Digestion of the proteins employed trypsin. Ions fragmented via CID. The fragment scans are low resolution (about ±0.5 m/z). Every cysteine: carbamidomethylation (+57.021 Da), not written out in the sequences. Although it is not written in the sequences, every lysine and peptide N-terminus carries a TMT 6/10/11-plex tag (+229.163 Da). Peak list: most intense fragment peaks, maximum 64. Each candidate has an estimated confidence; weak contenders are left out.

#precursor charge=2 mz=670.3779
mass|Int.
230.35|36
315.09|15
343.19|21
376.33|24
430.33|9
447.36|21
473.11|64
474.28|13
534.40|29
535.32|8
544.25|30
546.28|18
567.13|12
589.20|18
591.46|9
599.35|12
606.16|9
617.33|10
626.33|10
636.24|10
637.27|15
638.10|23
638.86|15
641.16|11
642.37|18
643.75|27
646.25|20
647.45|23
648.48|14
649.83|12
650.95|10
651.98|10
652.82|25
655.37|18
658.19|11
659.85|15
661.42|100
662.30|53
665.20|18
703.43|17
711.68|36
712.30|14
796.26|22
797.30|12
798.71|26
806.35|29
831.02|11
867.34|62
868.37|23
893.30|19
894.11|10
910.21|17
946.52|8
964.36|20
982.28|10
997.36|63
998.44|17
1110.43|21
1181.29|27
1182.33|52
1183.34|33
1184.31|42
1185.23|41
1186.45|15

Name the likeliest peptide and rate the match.
LSNMMSAK (high)

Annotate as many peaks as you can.
a1	315.09
b1	343.19
y1	376.33
b2	430.33
y2	447.36
y3	534.40
y3 isotope	535.32
b3	544.25
b4-NH3	658.19
parent-H2O^2	661.42
y4	665.20
y5	796.26
y5 isotope	797.30
b5	806.35
b6	893.30
b6 isotope	894.11
b7-H2O	946.52
b7	964.36
y7	997.36
y7 isotope	998.44

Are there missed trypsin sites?
None were missed.

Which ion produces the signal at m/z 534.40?
The identity of the m/z 534.40 peak is y3: the last 3 residues (SAK), charge 1+.

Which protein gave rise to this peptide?
Sphingosine-1-phosphate lyase 1 (Sgpl1, Q8R0X7, Mus musculus), residues 463 to 470.